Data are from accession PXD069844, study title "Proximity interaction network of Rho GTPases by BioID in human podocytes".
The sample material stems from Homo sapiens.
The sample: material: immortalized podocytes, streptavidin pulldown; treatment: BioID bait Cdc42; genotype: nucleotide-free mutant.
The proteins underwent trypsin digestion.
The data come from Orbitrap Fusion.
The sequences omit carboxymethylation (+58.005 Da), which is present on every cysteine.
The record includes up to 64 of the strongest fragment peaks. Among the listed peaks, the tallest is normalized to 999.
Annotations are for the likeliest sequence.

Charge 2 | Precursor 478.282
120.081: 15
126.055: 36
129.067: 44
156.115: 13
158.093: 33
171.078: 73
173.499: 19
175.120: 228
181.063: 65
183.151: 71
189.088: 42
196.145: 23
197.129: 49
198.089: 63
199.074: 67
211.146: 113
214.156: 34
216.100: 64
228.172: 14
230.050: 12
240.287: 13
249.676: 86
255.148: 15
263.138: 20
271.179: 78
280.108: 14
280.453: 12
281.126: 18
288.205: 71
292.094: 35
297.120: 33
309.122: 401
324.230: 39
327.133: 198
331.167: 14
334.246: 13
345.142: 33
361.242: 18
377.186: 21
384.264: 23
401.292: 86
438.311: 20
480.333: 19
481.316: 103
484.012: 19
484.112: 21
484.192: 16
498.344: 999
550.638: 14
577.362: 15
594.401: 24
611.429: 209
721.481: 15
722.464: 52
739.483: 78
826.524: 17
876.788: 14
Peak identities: {"y1": 175.120, "y2": 288.205, "y3": 401.292, "y4": 498.344, "y4^2": 249.676, "y1-17": 158.093, "y2-17": 271.179, "y3-17": 384.264, "y4-18": 480.333, "y4-17": 481.316, "b2-18": 197.129, "internal PL-28": 183.151, "internal TGG-18": 198.089, "internal PL": 211.146, "internal TGG": 216.100, "internal PLI": 324.230, "internal TGGE": 345.142}
Suggested sequence: LTGGEPLIR
Probability: 0.70
Runners-up: something unlisted, 0.30